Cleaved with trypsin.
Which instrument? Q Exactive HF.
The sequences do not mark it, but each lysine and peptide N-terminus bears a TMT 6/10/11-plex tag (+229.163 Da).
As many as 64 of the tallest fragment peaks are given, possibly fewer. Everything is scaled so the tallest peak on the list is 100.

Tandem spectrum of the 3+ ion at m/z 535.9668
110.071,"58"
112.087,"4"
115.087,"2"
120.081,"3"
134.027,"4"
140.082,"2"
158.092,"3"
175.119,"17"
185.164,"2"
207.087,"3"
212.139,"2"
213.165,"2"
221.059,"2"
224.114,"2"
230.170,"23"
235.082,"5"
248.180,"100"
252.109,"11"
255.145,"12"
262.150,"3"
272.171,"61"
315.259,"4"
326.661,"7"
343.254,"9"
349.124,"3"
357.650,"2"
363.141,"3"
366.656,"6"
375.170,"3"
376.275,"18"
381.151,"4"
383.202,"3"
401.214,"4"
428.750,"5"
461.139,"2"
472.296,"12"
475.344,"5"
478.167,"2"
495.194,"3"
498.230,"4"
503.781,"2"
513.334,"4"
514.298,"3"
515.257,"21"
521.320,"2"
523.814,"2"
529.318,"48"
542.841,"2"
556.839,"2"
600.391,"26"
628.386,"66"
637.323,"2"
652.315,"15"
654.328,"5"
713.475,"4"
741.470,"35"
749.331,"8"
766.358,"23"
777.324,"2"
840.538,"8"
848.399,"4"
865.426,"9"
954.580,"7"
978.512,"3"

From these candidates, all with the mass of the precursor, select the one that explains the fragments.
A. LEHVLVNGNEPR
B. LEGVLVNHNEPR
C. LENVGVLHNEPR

The answer is B, LEGVLVNHNEPR. The b and y ions that match come to 6 for A, 16 for B and 10 for C.

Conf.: secure
Marked peaks: 175.12 is y1 | 272.17 is y2 | 401.21 is y3 | 515.26 is y4 | 652.32 is y5 | 326.66 is y5++ | 766.36 is y6 | 865.43 is y7 | 978.51 is y8 | 343.25 is b1 | 472.30 is b2 | 529.32 is b3 | 628.39 is b4 | 741.47 is b5 | 840.54 is b6 | 954.58 is b7 | 158.09 is y1-NH3 | 255.15 is y2-NH3 | 383.20 is y3-H2O | 498.23 is y4-NH3 | 749.33 is y6-NH3 | 375.17 is y6-NH3++ | 848.40 is y7-NH3 | 315.26 is a1 | 600.39 is a4 | 713.48 is a5 | 224.11 is NH-CO internal | 252.11 is NH internal | 363.14 is HNE-H2O internal | 381.15 is HNE internal | 495.19 is NHNE internal | 110.07 is imm(H) | 112.09 is imm(R-NH3) | 230.17 is whole tag